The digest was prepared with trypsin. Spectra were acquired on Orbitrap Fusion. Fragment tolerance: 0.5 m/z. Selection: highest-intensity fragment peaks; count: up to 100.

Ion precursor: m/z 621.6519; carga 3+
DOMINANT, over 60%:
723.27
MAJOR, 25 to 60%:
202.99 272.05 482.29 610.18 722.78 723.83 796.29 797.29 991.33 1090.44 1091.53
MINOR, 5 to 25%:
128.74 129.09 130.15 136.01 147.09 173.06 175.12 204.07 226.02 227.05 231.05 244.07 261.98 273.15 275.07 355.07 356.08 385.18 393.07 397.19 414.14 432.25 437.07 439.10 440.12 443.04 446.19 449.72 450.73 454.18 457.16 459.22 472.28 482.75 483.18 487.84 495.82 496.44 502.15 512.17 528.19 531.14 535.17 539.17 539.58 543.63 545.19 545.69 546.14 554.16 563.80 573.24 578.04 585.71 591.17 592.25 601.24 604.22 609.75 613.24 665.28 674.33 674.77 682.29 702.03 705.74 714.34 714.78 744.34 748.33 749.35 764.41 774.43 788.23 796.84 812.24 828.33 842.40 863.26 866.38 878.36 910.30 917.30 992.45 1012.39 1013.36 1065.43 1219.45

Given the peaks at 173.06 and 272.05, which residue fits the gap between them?
Gap: 98.99 | Match: valine (V) | Residue mass: 99.07

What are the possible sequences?
DGVFPEKVNEGRPYAGK (confident, 99%)

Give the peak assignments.
immonium Y 136.01
y1 147.09
b2 173.06
y2 204.07
a3 244.07
b3 272.05
y3 275.07
y8^2 439.10
y13^3 482.29
y9^2 496.44
y5 535.17
y10^2 545.69
y11^2 609.75
b12^2 or y12-18^2 665.28
y12^2 or y6-17 674.33
y13^2 723.27
y7 748.33
y14^2 796.29
y9 991.33
y9+i 992.45
y10 1090.44